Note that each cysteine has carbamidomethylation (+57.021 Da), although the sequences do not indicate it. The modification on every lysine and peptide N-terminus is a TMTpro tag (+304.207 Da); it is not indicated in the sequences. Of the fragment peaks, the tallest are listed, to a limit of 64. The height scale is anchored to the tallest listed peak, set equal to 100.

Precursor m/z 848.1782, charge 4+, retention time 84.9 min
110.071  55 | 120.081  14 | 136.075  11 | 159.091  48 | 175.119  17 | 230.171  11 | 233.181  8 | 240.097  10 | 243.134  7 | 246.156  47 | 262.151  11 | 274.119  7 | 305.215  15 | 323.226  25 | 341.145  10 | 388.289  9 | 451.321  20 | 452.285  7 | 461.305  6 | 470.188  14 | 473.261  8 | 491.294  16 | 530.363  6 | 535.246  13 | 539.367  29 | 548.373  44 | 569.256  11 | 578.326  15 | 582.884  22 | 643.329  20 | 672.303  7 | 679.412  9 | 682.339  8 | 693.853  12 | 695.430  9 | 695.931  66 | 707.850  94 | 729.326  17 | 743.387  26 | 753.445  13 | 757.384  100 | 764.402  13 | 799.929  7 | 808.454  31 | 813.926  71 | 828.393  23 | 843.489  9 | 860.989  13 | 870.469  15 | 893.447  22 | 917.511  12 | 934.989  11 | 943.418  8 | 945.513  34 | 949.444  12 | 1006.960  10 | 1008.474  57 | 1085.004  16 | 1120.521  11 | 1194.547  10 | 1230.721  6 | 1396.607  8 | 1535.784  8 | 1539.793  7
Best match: WSWEDWSDCLSQDPESPKPK
Posterior probability: 99%
Backbone bonds with an ion: 14 of 19; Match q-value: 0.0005
Marked peaks: 159.09 = imm(W), 305.22 = whole tag, 341.15 = internal QDP, 451.32 = y1, 470.19 = internal QDPE, 491.29 = b1, 530.36 = y2-H2O, 539.37 = y4^2+, 548.37 = y2, 578.33 = b2, 582.88 = y5^2+, 695.93 = y7^2+, 753.45 = y8^2+, 764.40 = b3, 843.49 = internal PESPK, 860.99 = y10^2+, 893.45 = b4, 1008.47 = b5, 1194.55 = b6, 1396.61 = b8

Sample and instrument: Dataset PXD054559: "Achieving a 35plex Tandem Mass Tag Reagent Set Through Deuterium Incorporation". Biological source: Homo sapiens. Sample conditions: material: cells. The sample was digested using trypsin. Spectra were acquired by HCD fragmentation.